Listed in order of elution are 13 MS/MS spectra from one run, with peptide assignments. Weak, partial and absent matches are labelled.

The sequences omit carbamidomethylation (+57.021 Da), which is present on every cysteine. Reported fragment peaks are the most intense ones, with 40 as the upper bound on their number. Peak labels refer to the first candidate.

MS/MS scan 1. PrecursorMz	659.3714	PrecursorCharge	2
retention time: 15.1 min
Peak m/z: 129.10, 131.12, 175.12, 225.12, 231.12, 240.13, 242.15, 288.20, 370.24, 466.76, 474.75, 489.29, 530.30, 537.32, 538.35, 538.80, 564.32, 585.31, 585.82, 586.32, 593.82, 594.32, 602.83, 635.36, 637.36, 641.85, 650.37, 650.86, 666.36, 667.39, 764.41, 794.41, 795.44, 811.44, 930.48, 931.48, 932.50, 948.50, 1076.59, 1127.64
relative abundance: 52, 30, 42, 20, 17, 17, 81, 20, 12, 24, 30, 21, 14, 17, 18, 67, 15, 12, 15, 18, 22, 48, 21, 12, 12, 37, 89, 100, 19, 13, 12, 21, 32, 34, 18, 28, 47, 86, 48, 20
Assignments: 175.12 -> y1 +R, 288.20 -> y2 +L, 811.44 -> y6, 948.50 -> y7 +H, 474.75 -> y7++, 1076.59 -> y8 +K, 538.80 -> y8++, 602.83 -> y9++ +Q, 242.15 -> b2 +IQ, 370.24 -> b3 +K, 635.36 -> b5 +HQ, 764.41 -> b6 +E, 537.32 -> y4-NH3, 666.36 -> y5-NH3, 794.41 -> y6-NH3, 930.48 -> y7-H2O, 931.48 -> y7-NH3, 593.82 -> y9-H2O++, 594.32 -> y9-NH3++, 225.12 -> b2-NH3, 489.29 -> b4-H2O, 650.37 -> p-H2O++, 650.86 -> p-NH3++
Leading candidate: IQKHQEH[Oxidation]ILR - 0.45 or IQKH[Oxidation]QEHILR - 0.05
The fragments leave the site open.

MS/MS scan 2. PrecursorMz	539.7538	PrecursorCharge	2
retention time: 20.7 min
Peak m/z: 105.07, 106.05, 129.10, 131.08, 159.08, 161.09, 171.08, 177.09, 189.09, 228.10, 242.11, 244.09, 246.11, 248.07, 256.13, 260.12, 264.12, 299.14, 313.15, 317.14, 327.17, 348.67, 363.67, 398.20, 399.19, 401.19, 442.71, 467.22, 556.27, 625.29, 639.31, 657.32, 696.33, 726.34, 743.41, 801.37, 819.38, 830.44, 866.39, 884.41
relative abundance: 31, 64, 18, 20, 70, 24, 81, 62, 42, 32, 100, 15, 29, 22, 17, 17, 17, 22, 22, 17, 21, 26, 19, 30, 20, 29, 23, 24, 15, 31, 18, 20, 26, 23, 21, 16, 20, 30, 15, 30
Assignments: 106.05 -> y1 +S, 177.09 -> y2 +A, 264.12 -> y3 +S, 819.38 -> y10, 189.09 -> b2 +ST, 260.12 -> b3 +A, 657.32 -> b8, 159.08 -> y2-H2O, 246.11 -> y3-H2O, 317.14 -> y4-H2O, 801.37 -> y10-H2O, 171.08 -> b2-H2O, 242.11 -> b3-H2O, 639.31 -> b8-H2O, 726.34 -> b9-H2O, 884.41 -> b11-H2O, 161.09 -> a2, 256.13 -> int APS, 327.17 -> int APSA, 398.20 -> int PSAAA
Leading candidate: STAPSAAASASAS - 0.99
Precursor error: -0.7 ppm

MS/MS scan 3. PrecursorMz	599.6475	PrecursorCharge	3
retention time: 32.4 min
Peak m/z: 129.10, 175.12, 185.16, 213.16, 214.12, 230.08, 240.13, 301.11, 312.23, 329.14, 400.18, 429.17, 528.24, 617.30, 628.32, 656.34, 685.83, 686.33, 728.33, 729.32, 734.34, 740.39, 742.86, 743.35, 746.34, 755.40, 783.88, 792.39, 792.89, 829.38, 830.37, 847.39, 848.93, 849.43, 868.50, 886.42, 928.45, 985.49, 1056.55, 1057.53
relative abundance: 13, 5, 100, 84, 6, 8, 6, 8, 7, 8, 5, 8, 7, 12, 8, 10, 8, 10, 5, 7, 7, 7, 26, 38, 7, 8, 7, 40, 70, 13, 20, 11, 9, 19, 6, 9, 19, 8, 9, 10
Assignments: none
Leading candidate: unknown

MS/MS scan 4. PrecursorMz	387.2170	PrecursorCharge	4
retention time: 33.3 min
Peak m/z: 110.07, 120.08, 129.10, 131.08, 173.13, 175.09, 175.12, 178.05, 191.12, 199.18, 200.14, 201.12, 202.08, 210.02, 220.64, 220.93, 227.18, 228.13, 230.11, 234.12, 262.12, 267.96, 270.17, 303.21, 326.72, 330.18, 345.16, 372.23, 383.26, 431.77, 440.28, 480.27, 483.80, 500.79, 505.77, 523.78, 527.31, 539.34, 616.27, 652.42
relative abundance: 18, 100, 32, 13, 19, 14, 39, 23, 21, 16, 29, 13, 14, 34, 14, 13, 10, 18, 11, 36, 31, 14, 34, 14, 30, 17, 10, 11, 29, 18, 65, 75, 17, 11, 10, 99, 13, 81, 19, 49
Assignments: 175.12 -> y1 +R, 303.21 -> y2 +K, 440.28 -> y3 +H, 220.64 -> y3++, 539.34 -> y4 +V, 270.17 -> y4++, 652.42 -> y5 +I, 326.72 -> y5++, 383.26 -> y6++ +L, 483.80 -> y8++ +SN, 527.31 -> y9++ +S, 262.12 -> b2 +NF, 431.77 -> y7-NH3++, 345.16 -> b3-H2O, 234.12 -> a2, 199.18 -> int LI-CO, 200.14 -> int NL-CO, 202.08 -> int SN, 227.18 -> int LI, 228.13 -> int NL, 230.11 -> int TQ, 110.07 -> imm H, 120.08 -> imm F
Leading candidate: NFTQSSNLIVHKR via the M+2 peak - 0.99

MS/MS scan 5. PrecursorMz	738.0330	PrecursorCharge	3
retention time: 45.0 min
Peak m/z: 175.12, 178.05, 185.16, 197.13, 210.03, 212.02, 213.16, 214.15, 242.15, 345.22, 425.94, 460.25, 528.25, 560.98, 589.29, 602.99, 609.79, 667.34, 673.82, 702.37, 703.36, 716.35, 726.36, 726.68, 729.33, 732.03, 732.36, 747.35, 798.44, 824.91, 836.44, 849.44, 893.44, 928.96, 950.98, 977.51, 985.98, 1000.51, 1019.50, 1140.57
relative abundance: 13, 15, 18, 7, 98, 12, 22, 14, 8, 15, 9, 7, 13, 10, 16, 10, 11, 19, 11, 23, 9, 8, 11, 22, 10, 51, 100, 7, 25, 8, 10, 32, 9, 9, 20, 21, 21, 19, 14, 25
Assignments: 175.12 -> y1 +R, 345.22 -> y3 +AV, 460.25 -> y4 +D, 589.29 -> y5 +E, 702.37 -> y6 +L, 849.44 -> y7 +F, 977.51 -> y8 +Q, 1140.57 -> y9 +Y, 703.36 -> y11++ +HQ, 824.91 -> y13++ +KD, 893.44 -> y14++ +H, 928.96 -> y15++ +A, 985.98 -> y16++ +N, 242.15 -> b2 +QL, 1019.50 -> b17++, 528.25 -> b9-NH3++, 609.79 -> b10-NH3++, 673.82 -> b11-NH3++, 747.35 -> b12-NH3++, 214.15 -> a2, 732.03 -> p-H2O+++, 732.36 -> p-NH3+++
Leading candidate: QLNAHKDHQYQFLEDAVR - 0.99
Precursor error: -2.2 ppm

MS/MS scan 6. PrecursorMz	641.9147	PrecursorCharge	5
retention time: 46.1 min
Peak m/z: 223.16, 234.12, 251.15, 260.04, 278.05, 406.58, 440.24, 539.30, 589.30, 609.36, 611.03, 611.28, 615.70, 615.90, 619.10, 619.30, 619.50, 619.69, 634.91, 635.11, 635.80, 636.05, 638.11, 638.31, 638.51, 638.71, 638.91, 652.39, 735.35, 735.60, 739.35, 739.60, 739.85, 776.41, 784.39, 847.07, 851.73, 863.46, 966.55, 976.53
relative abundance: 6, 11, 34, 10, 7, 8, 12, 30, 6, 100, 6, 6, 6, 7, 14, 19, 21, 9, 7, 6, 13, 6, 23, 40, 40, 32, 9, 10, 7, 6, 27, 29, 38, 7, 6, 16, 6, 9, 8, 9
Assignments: 539.30 -> y4, 652.39 -> y5 +L, 851.73 -> b21+++, 863.46 -> y7-NH3, 976.53 -> y8-NH3, 638.11 -> p-H2O^5, 638.31 -> p-NH3^5, 638.51 -> p-NH3^5 isotope, 638.71 -> p-NH3^5 2nd isotope, 638.91 -> p-NH3^5 3rd isotope
Leading candidate: MSYAEKPDEITKDEWMEKLNNLHVQR via the M+1 peak - 0.55

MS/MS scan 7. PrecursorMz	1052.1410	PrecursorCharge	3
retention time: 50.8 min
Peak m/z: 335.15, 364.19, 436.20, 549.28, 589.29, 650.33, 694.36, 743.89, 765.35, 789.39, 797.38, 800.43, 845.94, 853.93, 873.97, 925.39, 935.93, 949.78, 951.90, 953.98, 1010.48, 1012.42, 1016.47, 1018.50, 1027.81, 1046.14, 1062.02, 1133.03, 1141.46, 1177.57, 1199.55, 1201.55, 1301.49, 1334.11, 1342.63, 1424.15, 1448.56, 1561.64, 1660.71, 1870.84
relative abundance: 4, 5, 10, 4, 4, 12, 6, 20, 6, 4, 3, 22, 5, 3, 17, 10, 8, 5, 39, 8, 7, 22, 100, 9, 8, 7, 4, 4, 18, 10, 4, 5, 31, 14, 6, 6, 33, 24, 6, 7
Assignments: 335.15 -> y2 +CR, 436.20 -> y3 +T, 549.28 -> y4 +L, 650.33 -> y5 +T, 765.35 -> y6 +D, 925.39 -> y7 +C, 1012.42 -> y8 +S, 1141.46 -> y9 +E, 1301.49 -> y10 +C, 1448.56 -> y11 +F, 1561.64 -> y12 +L, 1660.71 -> y13 +V, 1870.84 -> y15 +PL, 935.93 -> y15++, 1133.03 -> y18++ +KHE, 364.19 -> b3 +TVY, 853.93 -> b14++, 1046.14 -> p-H2O+++
Leading candidate: TVYCNVH[Oxidation]KHEPLVLFCESCDTLTCR - 0.45

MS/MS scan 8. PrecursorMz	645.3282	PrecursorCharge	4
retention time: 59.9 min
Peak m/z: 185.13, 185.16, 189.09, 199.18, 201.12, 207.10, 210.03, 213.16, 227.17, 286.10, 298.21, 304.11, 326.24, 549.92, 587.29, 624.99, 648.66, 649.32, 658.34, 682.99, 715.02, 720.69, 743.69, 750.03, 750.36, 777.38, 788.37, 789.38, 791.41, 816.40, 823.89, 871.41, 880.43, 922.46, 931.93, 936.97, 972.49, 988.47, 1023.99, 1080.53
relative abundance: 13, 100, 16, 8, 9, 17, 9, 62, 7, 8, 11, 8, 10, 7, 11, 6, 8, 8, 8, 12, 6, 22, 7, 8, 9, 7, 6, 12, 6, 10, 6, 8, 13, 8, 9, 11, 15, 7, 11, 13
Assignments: 207.10 -> y2 +ST, 789.38 -> y20+++, 213.16 -> b2 +VL, 326.24 -> b3 +L, 791.41 -> b20+++, 189.09 -> y2-H2O, 304.11 -> y3-H2O, 185.16 -> a2, 185.13 -> int LA, 199.18 -> int LL-CO, 227.17 -> int LL, 298.21 -> int LLA
Leading candidate: VLLALFCHEPCRPLHQLATDST - 0.60

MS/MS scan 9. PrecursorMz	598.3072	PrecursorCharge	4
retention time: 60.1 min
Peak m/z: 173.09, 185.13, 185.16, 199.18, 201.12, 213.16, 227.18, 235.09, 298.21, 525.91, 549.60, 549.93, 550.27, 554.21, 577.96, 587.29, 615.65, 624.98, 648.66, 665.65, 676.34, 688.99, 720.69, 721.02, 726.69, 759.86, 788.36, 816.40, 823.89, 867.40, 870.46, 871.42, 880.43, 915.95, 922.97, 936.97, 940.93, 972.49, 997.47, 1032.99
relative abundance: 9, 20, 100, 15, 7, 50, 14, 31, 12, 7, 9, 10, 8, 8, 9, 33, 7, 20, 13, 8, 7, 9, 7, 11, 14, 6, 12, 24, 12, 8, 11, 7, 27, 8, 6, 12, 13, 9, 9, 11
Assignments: 235.09 -> y2 +TD, 867.40 -> y14++, 940.93 -> y15++ +F, 997.47 -> y16++ +L, 1032.99 -> y17++ +A, 688.99 -> y17+++, 726.69 -> y18+++ +L, 213.16 -> b2 +VL, 185.16 -> a2, 298.21 -> int LLA
Leading candidate: VLLALFCHEPCRPLHQLATD - 0.90
Precursor error: -1.6 ppm

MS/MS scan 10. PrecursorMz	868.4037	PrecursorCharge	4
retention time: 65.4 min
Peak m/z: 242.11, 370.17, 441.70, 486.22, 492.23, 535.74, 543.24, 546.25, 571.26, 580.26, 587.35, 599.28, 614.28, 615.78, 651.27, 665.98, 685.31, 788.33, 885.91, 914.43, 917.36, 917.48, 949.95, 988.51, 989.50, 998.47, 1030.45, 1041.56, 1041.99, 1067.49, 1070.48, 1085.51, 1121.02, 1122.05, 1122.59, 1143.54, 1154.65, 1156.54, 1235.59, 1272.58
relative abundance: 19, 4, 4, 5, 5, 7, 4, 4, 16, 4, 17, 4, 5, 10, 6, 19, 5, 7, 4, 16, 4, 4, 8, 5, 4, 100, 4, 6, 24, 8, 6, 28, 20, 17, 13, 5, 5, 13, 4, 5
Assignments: 651.27 -> y5, 788.33 -> y6 +H, 917.36 -> y7 +E, 1030.45 -> y8 +L, 1143.54 -> y9 +L, 1272.58 -> y10 +E, 885.91 -> y16++, 914.43 -> y17++ +G, 949.95 -> y18++ +A, 998.47 -> y19++ +P, 665.98 -> y19+++, 1041.99 -> y20++ +S, 1085.51 -> y21++ +S, 1121.02 -> y22++ +A, 1156.54 -> y23++ +A, 1235.59 -> y25++ +SA, 543.24 -> b6, 614.28 -> b7 +A, 685.31 -> b8 +A, 242.11 -> b3-H2O, 1070.48 -> b13-H2O
Leading candidate: STAPS[Formyl]AAASASASAAASSPAGGGAEALELLEHCGVCR - 0.70 or S[Formyl]TAPSAAASASASAAASSPAGGGAEALELLEHCGVCR - 0.05 or [Formyl]-STAPSAAASASASAAASSPAGGGAEALELLEHCGVCR - 0.05 or ST[Formyl]APSAAASASASAAASSPAGGGAEALELLEHCGVCR - 0.05
The fragments leave the site open.

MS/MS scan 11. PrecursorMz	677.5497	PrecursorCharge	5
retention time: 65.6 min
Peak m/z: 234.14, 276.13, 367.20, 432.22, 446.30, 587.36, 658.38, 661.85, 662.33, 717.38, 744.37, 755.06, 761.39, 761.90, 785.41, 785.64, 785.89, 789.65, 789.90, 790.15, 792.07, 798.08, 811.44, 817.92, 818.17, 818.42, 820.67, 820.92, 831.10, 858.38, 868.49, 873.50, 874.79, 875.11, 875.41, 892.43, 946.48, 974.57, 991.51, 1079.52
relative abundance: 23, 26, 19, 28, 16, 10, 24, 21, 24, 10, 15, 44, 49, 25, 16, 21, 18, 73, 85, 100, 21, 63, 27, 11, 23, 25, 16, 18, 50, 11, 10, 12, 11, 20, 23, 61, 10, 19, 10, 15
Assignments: 234.14 -> y2 +SK, 446.30 -> y4 +VL, 658.38 -> y6 +PD, 873.50 -> y8 +SK, 661.85 -> y12++, 761.90 -> y14++ +SL, 811.44 -> y15++ +V, 755.06 -> y20+++, 798.08 -> y21+++ +E, 831.10 -> y22+++ +V, 874.79 -> y23+++ +M, 761.39 -> b6, 892.43 -> b7 +M, 991.51 -> b8 +V, 744.37 -> b6-NH3, 875.41 -> b7-NH3
Leading candidate: NLYRDVMVENYNHLVSLGYQTSKPDVLSK via the M+1 peak - 0.90

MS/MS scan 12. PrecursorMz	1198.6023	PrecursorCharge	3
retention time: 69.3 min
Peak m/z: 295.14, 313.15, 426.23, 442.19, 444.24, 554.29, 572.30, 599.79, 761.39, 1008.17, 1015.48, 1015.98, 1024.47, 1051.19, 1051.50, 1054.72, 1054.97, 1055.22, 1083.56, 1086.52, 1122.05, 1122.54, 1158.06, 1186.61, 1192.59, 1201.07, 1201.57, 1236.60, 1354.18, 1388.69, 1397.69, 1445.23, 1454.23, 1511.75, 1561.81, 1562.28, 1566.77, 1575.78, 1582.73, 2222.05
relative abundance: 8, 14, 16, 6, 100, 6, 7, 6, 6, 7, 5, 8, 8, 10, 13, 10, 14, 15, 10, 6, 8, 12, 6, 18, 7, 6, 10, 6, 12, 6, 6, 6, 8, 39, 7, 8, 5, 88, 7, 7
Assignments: 444.24 -> y5, 572.30 -> y6 +Q, 1083.56 -> b9, 1186.61 -> b20++, 1354.18 -> b23++ +STF, 1397.69 -> b24++ +S, 1454.23 -> b25++ +L, 1511.75 -> b26++ +D, 1575.78 -> b27++ +Q, 426.23 -> y5-H2O, 554.29 -> y6-H2O, 1388.69 -> b24-H2O++, 1445.23 -> b25-H2O++, 1566.77 -> b27-H2O++, 1192.59 -> p-H2O+++, 313.15 -> int PGGT, 761.39 -> int PCRPLH
Leading candidate: VLLALFCHEPCRPLHQLATDSTFSLDQPGGTL - 0.60

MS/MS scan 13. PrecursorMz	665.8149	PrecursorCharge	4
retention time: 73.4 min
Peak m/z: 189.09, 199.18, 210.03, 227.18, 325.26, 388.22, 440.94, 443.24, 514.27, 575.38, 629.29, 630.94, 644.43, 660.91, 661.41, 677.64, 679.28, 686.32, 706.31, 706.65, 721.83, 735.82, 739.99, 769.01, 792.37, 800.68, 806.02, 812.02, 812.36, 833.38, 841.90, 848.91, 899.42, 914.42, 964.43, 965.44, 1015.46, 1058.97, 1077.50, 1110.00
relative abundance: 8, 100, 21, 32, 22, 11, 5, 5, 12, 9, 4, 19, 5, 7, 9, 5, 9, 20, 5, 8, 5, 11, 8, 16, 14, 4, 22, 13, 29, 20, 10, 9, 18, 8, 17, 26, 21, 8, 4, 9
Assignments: 443.24 -> y5, 514.27 -> y6 +A, 629.29 -> y7 +D, 686.32 -> y8 +G, 833.38 -> y9 +F, 964.43 -> y10 +M, 1077.50 -> y11 +L, 899.42 -> y19++, 1015.46 -> y21++ +TM, 1058.97 -> y22++ +S, 227.18 -> b2 +LI, 199.18 -> a2, 189.09 -> int ST
Leading candidate: LIESTSTMDGAIAAALLMFGDAGGGPR + a calcium ion in place of two protons (+37.947 Da) (site open) - 0.40

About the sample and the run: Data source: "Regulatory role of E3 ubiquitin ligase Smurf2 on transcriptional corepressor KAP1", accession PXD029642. Organism: Homo sapiens. Protein cleavage by trypsin. Run on Q Exactive, fragmented with HCD.